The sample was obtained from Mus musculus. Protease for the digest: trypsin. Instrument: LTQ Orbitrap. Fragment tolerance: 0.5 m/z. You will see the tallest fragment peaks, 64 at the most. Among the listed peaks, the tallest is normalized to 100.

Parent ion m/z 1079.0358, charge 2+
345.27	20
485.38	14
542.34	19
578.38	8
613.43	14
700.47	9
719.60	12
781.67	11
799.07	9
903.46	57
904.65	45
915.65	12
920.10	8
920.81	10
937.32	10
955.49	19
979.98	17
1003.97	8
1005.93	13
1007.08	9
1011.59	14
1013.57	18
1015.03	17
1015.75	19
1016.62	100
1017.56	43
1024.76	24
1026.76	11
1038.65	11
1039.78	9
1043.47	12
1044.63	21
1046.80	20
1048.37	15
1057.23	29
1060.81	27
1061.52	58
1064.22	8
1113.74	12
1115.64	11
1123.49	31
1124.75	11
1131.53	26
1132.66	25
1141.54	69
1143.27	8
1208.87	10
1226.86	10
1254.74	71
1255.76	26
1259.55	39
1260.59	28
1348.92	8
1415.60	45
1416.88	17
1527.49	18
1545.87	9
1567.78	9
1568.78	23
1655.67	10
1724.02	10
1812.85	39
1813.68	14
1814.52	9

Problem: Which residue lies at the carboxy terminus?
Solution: That is lysine (K).

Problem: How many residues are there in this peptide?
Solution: 21 amino acid residues.

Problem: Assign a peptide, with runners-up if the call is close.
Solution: (pyro)-QSSAKQEGVKDLPSESSAPTK, 0.99

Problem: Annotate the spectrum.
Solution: 345.27 -> y3; 485.38 -> b5 or y5-H2O; 613.43 -> b6; 719.60 -> y7; 903.46 -> y9; 955.49 -> b19²⁺; 979.98 -> y19²⁺; 1016.62 -> y10; 1017.56 -> y10 isotope; 1026.76 -> b10; 1123.49 -> b11-H2O; 1131.53 -> y11; 1141.54 -> b11; 1254.74 -> b12; 1255.76 -> b12 isotope; 1259.55 -> y12; 1260.59 -> y12 isotope; 1415.60 -> y14; 1567.78 -> b15; 1812.85 -> b18; 1813.68 -> b18 isotope

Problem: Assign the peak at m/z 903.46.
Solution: At m/z 903.46: y9, corresponding to the last 9 residues (PSESSAPTK), charge 1+.

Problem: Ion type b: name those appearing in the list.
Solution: b6, b10, b11, b12, b15, b18 and b19.